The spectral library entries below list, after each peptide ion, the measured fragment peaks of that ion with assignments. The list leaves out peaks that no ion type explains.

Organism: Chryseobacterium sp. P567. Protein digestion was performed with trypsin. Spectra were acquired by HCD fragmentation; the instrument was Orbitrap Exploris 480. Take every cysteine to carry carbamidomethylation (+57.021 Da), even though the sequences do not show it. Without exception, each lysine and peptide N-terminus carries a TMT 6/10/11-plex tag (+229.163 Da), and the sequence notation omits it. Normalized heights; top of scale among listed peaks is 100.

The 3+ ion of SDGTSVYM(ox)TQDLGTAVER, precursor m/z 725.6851
(136.0755,100) Imm-Y
(175.1187,25) y1
(212.1025,6) internal TQ-H2O
(230.1128,6) internal TQ
(230.1700,21) cleaved tag
(304.1611,10) y2
(311.1058,12) internal YM(ox)
(345.1395,8) internal TQD
(403.2287,7) y3
(432.2285,14) b2
(474.2664,11) y4
(575.3130,11) y5
(590.2975,16) b4
(632.3353,58) y6
(649.3351,8) a5
(659.3188,34) b5-H2O
(677.3297,74) b5
(745.4193,47) y7
(748.4028,25) a6
(758.3873,20) b6-H2O
(776.3972,97) b6
(860.4452,47) y8
(911.4631,8) a7
(939.4597,47) b7
(971.4794,12) y9-NH3
(988.5042,19) y9
(1086.4962,7) b8
(1089.5516,28) y10
(1172.5887,6) y11-CH4SO
Certainty: secure

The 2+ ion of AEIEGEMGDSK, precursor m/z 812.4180
(230.1700,71) cleaved tag
(273.2123,15) a1
(301.2072,24) b1
(376.2757,15) y1
(402.2546,14) a2
(430.2496,63) b2
(463.3076,100) y2
(515.3387,11) a3
(543.3339,26) b3
(578.3351,7) y3
(635.3561,20) y4
(644.3808,8) a4
(672.3761,39) b4
(729.3968,11) b5
(766.3956,25) y5
(803.4123,22) prec-H2O^2
(830.4432,10) a6
(858.4388,32) b6
(895.4365,7) y6
(952.4595,37) y7
(989.4800,13) b7
(1046.5004,7) b8
(1063.4922,7) y8-H2O
(1081.5020,29) y8
(1161.5283,60) b9
(1194.5869,20) y9
(1248.5621,7) b10
(1323.6292,16) y10
Certainty: secure

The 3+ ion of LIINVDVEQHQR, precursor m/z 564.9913
(110.0710,19) Imm-H
(175.1187,20) y1
(187.1074,10) internal VD-CO
(215.1022,8) internal VD
(220.6216,7) y3^2
(228.1339,7) internal IN
(230.1699,12) cleaved tag
(303.1772,19) y2
(340.1665,7) y5-H2O^2
(343.2539,32) b1
(398.7059,7) y6^2
(423.2094,6) y3-NH3
(428.3429,7) a2
(440.2359,25) y3
(456.3376,100) b2
(551.2678,9) y4-NH3
(568.2941,35) y4
(569.4215,66) b3
(655.4691,7) a4
(679.3257,9) y5-H2O
(680.3115,7) y5-NH3
(683.4643,94) b4
(697.3364,55) y5
(782.5318,9) b5
(796.4039,39) y6
(880.5324,8) b6-NH3
(894.4046,8) y7-NH3
(897.5583,45) b6
(911.4305,53) y7
(1010.4990,9) y8
(1124.5413,6) y9
Certainty: secure